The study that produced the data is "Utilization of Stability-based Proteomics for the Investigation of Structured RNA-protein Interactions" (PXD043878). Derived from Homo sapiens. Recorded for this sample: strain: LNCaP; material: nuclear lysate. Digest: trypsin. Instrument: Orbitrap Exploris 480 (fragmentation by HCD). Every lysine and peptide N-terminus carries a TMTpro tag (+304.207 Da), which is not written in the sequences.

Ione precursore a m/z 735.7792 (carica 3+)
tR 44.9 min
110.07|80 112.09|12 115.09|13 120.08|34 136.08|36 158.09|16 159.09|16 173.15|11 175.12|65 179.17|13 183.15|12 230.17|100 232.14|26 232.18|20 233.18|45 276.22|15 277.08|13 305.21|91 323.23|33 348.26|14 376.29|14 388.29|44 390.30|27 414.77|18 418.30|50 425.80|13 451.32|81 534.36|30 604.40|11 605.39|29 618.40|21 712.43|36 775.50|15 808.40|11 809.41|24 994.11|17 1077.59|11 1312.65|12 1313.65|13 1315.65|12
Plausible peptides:
* LKITGNMGLAM(+15.99)K (prob. 0.85)
* other (prob. 0.15)
Modified residues: oxidation on M11
Bonds covered: 5 of 11
From protein: Sterol carrier protein 2 (SCP2, P22307)
Protein positions: 523-534
Taxon: Homo sapiens
Precursor neutral mass: 2204.316 Da
Order taken from the database: I3-N6, M7-G8, L9-M11
Peaks accounted for: {"305.21": "whole tag", "390.30": "a_1", "418.30": "b_1", "425.80": "b_2(2+)", "451.32": "y_1", "534.36": "y_2-CH4SO", "605.39": "y_3-CH4SO", "618.40": "b_6(2+)", "712.43": "b_8(2+)", "775.50": "y_5-CH4SO"}